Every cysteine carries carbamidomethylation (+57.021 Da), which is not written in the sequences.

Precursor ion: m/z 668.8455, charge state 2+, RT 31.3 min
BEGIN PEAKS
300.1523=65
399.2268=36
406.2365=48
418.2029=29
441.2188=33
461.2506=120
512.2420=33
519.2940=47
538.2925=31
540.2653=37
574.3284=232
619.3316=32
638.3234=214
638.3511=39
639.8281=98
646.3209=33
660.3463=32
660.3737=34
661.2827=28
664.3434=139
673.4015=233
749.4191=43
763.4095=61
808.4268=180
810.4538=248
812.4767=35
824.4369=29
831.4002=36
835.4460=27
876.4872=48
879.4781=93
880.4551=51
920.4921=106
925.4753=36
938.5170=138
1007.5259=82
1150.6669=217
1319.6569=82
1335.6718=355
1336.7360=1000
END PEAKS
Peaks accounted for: 638.3234 [y6] | 808.4268 [y8] | 879.4781 [y9] | 1007.5259 [y10] | 512.2420 [b5-NH3] | 660.3463 [precursor-NH3^2+]
Best candidate: ESLQAGLTAYGAR [0.90]
Mods: none; Molecular formula: C57H93N17O20; Calculated mass: 1335.6783 Da; Matched intensity: 14%; Bond coverage: 4 of 12; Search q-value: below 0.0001
Probable co-eluting peptide: ADLVQHVLTNAR/2 at m/z 668.87, with 399.2268 [b4] | 574.3284 [y5] | 664.3434 [b6] | 673.4015 [y6] | 763.4095 [b7] | 810.4538 [y7] | 938.5170 [y8] | 1150.6669 [y10]

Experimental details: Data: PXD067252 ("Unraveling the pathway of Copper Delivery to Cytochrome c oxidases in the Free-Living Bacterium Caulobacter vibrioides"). The sample material stems from Caulobacter vibrioides NA1000. The sample: strain: NA1000; material: whole cells. Proteins were proteolysed with trypsin. Spectra were acquired on timsTOF Pro.